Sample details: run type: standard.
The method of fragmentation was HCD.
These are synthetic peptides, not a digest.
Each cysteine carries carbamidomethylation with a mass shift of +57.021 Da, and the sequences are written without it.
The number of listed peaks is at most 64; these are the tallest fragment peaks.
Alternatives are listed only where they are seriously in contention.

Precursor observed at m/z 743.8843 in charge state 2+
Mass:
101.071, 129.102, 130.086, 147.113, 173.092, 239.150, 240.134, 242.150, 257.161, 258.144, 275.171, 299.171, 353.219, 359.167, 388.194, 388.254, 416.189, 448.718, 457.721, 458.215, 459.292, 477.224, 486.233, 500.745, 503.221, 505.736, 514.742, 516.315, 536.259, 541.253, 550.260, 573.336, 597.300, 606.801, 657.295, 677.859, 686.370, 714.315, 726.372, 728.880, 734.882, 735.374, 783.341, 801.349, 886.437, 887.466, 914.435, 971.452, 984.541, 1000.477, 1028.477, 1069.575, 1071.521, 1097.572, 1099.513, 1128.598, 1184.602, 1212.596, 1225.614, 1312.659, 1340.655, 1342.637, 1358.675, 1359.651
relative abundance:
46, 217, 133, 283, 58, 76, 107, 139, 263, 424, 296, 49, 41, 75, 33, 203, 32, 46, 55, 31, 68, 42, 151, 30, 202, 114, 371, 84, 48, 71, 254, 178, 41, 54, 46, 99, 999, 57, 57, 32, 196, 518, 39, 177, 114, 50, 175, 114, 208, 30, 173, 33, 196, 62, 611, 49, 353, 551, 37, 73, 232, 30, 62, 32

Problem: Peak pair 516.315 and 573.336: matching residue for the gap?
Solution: gap=57.021; residue=glycine (G); residue mass=57.021

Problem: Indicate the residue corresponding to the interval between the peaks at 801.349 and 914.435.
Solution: The observed gap, 113.086, agrees with the residue mass of leucine or isoleucine (L/I), 113.084.

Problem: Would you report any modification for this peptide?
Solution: No.

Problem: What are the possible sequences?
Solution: DSRGSPGGSLGGALQK - very high, 99%

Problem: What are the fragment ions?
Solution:
| m/z | ion |
|---|---|
| 101.071 | immonium Q |
| 129.102 | y1-H2O |
| 130.086 | y1-NH3 |
| 147.113 | y1 |
| 242.150 | internal-LQ |
| 257.161 | y2-H2O |
| 258.144 | y2-NH3 |
| 275.171 | y2 |
| 299.171 | internal-LGGA |
| 359.167 | b3 |
| 388.194 | a4 |
| 388.254 | y3 |
| 416.189 | b4 |
| 448.718 | b10-H2O 2+ |
| 457.721 | b10 2+ |
| 459.292 | y4 |
| 477.224 | b11-H2O 2+ |
| 486.233 | b11 2+ |
| 503.221 | b5 |
| 505.736 | b12-H2O 2+ |
| 514.742 | b12 2+ |
| 516.315 | y5 |
| 541.253 | b13-H2O 2+ |
| 550.260 | b13 2+ |
| 573.336 | y6 |
| 606.801 | b14 2+ |
| 657.295 | b7 |
| 677.859 | y15-NH3 2+ |
| 686.370 | y15 2+ |
| 714.315 | b8 |
| 734.882 | precursor-H2O 2+ |
| 735.374 | precursor-NH3 2+ |
| 783.341 | b9-H2O |
| 801.349 | b9 |
| 886.437 | a10 |
| 914.435 | b10 |
| 971.452 | b11 |
| 984.541 | y11 |
| 1000.477 | a12 |
| 1028.477 | b12 |
| 1071.521 | a13 |
| 1099.513 | b13 |
| 1128.598 | y13 |
| 1184.602 | a14 |
| 1212.596 | b14 |
| 1312.659 | a15 |
| 1340.655 | b15 |

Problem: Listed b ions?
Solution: b3, b4, b5, b7, b8, b9, b10, b11, b12, b13, b14 and b15.

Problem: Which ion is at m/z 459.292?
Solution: Ion y4 is the peak at m/z 459.292: the last 4 residues (ALQK), charge 1+.

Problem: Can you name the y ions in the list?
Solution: y1, y2, y3, y4, y5, y6, y11, y13 and y15.